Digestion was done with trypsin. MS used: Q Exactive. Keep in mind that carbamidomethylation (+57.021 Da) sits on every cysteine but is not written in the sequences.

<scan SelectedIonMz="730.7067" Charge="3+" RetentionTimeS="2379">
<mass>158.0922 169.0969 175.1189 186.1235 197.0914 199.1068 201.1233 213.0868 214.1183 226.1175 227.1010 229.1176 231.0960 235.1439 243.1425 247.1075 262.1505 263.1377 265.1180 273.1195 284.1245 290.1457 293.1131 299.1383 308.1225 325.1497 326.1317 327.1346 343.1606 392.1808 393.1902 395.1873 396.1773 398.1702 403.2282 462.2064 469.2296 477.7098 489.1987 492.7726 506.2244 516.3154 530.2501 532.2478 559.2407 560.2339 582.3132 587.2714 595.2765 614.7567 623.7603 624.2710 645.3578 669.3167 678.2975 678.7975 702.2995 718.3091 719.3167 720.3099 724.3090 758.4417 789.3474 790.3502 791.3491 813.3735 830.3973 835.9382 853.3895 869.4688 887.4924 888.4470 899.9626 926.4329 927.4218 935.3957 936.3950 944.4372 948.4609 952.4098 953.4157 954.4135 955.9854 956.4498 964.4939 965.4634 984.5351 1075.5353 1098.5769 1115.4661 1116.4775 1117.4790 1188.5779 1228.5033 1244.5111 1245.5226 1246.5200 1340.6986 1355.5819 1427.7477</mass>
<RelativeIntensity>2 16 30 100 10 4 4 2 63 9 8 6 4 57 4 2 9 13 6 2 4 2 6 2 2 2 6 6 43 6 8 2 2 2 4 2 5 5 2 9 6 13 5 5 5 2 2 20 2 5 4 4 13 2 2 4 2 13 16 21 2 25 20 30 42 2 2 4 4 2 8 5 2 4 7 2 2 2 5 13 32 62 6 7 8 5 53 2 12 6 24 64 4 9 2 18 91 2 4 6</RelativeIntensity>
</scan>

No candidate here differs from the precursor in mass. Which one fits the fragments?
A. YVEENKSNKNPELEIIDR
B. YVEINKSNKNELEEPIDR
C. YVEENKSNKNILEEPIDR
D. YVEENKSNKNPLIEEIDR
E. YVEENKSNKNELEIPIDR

A, YVEENKSNKNPELEIIDR. Matched b and y ions by option: 16 for A, 8 for B, 12 for C, 13 for D and 12 for E.

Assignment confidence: 98%
Fragment ions: 235.1439 a2, 984.5351 y8, 175.1189 y1, 758.4417 y6, 645.3578 y5, 263.1377 b2, 516.3154 y4, 1098.5769 y9, 492.7726 y8 2+, 964.4939 y16 2+, 887.4924 y7, 392.1808 b3, 1427.7477 y12, 955.9854 y16-NH3 2+, 469.2296 internal PELE, 403.2282 y3, 1188.5779 b10-H2O, 595.2765 b10-NH3 2+, 1340.6986 y11, 273.1195 y2-NH3, 582.3132 internal PELEI, 290.1457 y2, 899.9626 y15 2+, 158.0922 y1-NH3, 869.4688 y7-H2O
Likely co-fragmented peptide: NVEYYAMGHMSR, 2+, precursor 729.32. Ions: 214.1183 b2, 262.1505 y2, 343.1606 b3, 393.1902 y3, 506.2244 b4, 530.2501 y4, 587.2714 y5, 718.3091 y6, 789.3474 y7, 952.4098 y8, 1244.5111 y10